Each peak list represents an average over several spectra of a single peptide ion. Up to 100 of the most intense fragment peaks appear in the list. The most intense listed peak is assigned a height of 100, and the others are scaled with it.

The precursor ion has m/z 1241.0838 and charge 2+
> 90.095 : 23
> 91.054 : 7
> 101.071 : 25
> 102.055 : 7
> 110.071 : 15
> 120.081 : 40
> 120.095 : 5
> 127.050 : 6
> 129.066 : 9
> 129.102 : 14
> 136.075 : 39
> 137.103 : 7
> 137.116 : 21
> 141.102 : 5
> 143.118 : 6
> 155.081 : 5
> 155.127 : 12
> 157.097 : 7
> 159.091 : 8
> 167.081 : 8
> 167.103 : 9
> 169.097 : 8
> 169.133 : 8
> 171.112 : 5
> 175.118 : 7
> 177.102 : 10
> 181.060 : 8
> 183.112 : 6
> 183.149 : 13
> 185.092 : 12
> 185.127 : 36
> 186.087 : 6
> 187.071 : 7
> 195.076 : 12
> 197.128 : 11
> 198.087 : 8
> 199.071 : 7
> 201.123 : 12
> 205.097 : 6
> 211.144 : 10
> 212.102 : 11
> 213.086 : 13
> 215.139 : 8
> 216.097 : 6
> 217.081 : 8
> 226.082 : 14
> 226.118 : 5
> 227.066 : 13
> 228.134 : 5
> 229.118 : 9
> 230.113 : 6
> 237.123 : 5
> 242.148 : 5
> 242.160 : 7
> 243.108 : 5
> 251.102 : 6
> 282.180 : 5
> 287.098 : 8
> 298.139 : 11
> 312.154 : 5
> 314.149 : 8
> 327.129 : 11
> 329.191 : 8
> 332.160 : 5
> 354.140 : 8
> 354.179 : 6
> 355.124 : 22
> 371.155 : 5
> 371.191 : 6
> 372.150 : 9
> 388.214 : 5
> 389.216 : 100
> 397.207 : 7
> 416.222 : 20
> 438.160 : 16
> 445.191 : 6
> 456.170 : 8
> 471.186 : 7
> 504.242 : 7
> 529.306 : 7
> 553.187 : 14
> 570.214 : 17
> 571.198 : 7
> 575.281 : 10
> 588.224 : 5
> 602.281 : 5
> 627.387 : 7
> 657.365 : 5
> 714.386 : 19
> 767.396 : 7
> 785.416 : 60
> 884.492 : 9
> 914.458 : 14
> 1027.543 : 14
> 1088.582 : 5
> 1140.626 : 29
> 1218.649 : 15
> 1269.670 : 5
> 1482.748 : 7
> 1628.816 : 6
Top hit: QDQTDIEM(cam)FELLEPIADGFR(cam)
Match confidence: toss-up, 55%
Peaks accounted for: a1 (101.071), imm(E) (102.055), imm(F) (120.081), a2 (216.097), b2-H2O (226.082), b2-NH3 (227.066), b3-H2O (354.140), b3-NH3 (355.124), b3 (372.150), b4-NH3 (456.170), b5-H2O (570.214), b5-NH3 (571.198), b5 (588.224)

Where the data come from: Sample origin: Escherichia coli. Fragmentation was carried out by HCD.